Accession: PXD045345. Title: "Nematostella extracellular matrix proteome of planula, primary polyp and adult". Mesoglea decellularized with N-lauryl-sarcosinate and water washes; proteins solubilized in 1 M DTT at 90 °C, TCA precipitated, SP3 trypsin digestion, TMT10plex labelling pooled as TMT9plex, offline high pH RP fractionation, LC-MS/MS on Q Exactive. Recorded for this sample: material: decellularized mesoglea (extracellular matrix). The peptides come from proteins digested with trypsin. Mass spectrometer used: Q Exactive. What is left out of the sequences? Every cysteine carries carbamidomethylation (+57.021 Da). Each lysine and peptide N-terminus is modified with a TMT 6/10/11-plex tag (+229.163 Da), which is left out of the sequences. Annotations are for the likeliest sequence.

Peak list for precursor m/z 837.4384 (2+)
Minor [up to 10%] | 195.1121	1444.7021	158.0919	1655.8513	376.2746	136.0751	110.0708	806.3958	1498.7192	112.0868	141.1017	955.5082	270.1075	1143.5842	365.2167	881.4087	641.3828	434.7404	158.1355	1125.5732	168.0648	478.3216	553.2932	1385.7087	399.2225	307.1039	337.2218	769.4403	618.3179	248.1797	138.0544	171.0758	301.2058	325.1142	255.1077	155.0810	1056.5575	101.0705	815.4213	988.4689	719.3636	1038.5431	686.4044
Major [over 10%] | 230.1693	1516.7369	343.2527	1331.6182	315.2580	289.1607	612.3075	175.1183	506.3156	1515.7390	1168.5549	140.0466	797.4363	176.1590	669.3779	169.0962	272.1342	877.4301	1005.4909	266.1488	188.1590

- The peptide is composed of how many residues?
  12 residues.

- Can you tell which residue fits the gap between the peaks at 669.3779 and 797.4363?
  Observed difference: 128.0584. Matching residue: glutamine (Q). Residue mass: 128.0586.

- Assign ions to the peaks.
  {"y1 +R": 175.1183, "y2 +N": 289.1607, "y5 +SLE": 618.3179, "y6 +T": 719.3636, "y7 +S": 806.3958, "y8 +A": 877.4301, "y9 +Q": 1005.4909, "y10 +Y": 1168.5549, "y11 +Y": 1331.6182, "b1 +I": 343.2527, "b2 +Y": 506.3156, "b3 +Y": 669.3779, "b4 +Q": 797.4363, "b6 +AS": 955.5082, "b7 +T": 1056.5575, "b8 +S": 1143.5842, "b10 +LE": 1385.7087, "y1-NH3": 158.0919, "y2-NH3": 272.1342, "y9-NH3": 988.4689, "b7-H2O": 1038.5431, "b8-H2O": 1125.5732, "a1": 315.2580, "a2": 478.3216, "a3": 641.3828, "a4": 769.4403, "Imm-Q": 101.0705, "Imm-R-NH3": 112.0868, "Imm-Y": 136.0751, "tag ion": 230.1693}

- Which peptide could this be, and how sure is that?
  - IYYQASTSLENR (0.99)

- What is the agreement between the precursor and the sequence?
  The m/z should be 837.4384 in theory, so the error is -0.1 ppm.